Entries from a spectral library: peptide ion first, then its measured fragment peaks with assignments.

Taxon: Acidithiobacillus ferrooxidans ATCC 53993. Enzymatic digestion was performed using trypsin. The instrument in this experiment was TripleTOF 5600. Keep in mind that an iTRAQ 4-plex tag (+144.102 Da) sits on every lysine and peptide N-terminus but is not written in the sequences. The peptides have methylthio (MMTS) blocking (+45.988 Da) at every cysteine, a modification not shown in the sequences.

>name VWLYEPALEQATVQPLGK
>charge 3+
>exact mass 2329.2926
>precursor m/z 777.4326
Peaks
110.071|19
120.081|13
136.079|21
145.109|15 cleaved tag
175.114|12
216.141|10
228.169|11
243.127|13
244.176|11 b1
287.159|13
291.217|24 y1
292.171|14
311.163|13
345.214|11
348.234|42 y2
365.219|12
388.241|11
412.233|13
416.244|13
430.254|33 b2
438.264|11
456.232|11
461.314|24 y3
471.284|12
489.264|10
515.330|26
543.339|53 b3
547.285|10
551.321|10
558.372|94 y4
562.311|10
592.271|11 int WLYE
600.331|11
632.307|10
664.377|10 y11^2+
668.422|20
669.401|37 y5-17
674.382|10
678.376|16
686.408|14
693.339|16
706.399|40 b4
719.414|10
728.349|11
762.323|11
781.331|11
785.474|16
789.399|11
799.432|15
820.407|10
835.443|100 b5
852.417|11
857.473|11
886.502|14
901.412|11
916.459|16
931.461|12
940.500|11
957.570|10 y8
959.459|11
975.505|14
1003.534|30 b7
1087.545|10
1117.624|10
Assignment confidence: 99%

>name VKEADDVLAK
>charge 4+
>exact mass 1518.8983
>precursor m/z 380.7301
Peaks
120.077|4
143.100|5
145.108|24 cleaved tag
158.074|3
159.093|6
175.119|3
215.118|3
216.182|9 a1
228.181|10
230.194|5
243.155|4
246.193|9
262.169|3
273.194|3
274.190|3 y1-17
291.216|53 y1
300.139|3
301.203|30
322.717|4
325.201|4
344.746|5
345.212|5
355.243|5
358.728|6 b4^2+
359.220|8
362.252|100 y2
402.249|13 int KE
406.243|7
430.238|10
437.261|7
473.281|12 int KEA
475.332|19 y3
485.298|4
487.257|4
487.356|9
488.392|5
501.290|10
514.386|3
516.341|4
527.334|2
531.299|3
553.322|3
555.368|3
559.254|2
570.346|3
572.361|4
573.404|3
583.354|2
588.323|17
598.294|2
615.387|2
617.396|6
617.419|14 a3
645.416|26 b3
645.426|4
685.344|3
687.389|20
703.340|17
703.381|5
717.452|2
802.408|23
831.480|59 b5
946.505|78 b6
1017.572|2
Assignment confidence: 99%

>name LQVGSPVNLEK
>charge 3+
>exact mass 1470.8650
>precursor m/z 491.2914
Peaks
102.071|9
110.073|18
136.079|8
145.112|31
169.135|16
175.116|10
216.148|8
228.171|15
230.200|12 a1
246.196|16
258.193|22 b1
259.159|8
280.176|9
286.147|9
291.216|100 y1
292.224|16
360.227|8
378.246|14
379.244|14
386.249|61 b2
389.250|8
402.247|21 y2-18
403.243|16
420.255|52 y2
435.272|50
437.244|8
438.268|9
440.236|9
456.287|9
457.318|29 a3
481.263|8
485.318|46 b3
514.320|10
516.310|9 y3-17
532.321|20
533.333|65 y3
542.338|52 b4
585.333|8
599.336|11 y10-17^2+
601.365|21
601.391|14
611.360|98 b5-18
613.372|10
617.317|8
624.323|9
629.371|78 b5
630.360|35 y4-17
647.385|48 y4
658.362|9
689.369|10
707.363|9
717.391|10
717.427|9
729.421|11 y5-17
733.424|23
734.411|16
743.353|8
761.426|29
762.412|20
825.507|10 b7
833.494|13
859.492|17
861.496|12
1057.625|19
Assignment confidence: 99%